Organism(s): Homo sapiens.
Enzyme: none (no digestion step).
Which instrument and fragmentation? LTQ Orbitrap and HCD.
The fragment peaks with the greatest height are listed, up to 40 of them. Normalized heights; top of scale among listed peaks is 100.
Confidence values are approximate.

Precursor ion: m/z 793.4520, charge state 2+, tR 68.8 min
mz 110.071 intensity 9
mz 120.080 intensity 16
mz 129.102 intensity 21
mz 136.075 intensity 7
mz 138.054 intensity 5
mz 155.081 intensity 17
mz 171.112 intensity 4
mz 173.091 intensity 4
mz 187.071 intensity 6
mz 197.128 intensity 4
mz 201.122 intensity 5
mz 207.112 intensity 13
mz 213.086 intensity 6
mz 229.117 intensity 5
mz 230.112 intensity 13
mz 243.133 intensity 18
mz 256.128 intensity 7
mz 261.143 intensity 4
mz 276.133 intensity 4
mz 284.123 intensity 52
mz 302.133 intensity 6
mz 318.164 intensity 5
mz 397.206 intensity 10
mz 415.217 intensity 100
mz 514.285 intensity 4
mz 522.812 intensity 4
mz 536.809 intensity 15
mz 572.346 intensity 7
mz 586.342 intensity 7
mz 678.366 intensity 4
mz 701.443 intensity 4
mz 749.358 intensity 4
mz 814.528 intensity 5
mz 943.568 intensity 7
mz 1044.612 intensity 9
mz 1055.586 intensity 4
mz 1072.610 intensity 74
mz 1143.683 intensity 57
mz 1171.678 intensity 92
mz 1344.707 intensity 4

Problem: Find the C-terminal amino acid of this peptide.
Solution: Leucine or isoleucine (L/I).

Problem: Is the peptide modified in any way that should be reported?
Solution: No reportable modification.

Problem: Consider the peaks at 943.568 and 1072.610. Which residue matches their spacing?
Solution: Difference 129.042, in line with glutamate (E) (residue mass 129.043).

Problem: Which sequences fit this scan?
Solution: KIGRFVIEEVPGEL
Probability correct: 99%

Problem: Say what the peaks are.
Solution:
mz,ion
415.217,y4
1171.678,b10
1072.610,b9
1143.683,a10
284.123,int PGE
243.133,y2-H2O
155.081,int PG
120.080,immonium F
536.809,b9^2
397.206,y4-H2O
1044.612,a9
943.568,b8
586.342,b10^2
187.071,int GE
318.164,y3
229.117,int EV
814.528,b7
201.122,int EV-CO
197.128,int VP
514.285,y5
261.143,y2
171.112,int IG
701.443,b6
1055.586,b9-NH3
1344.707,y12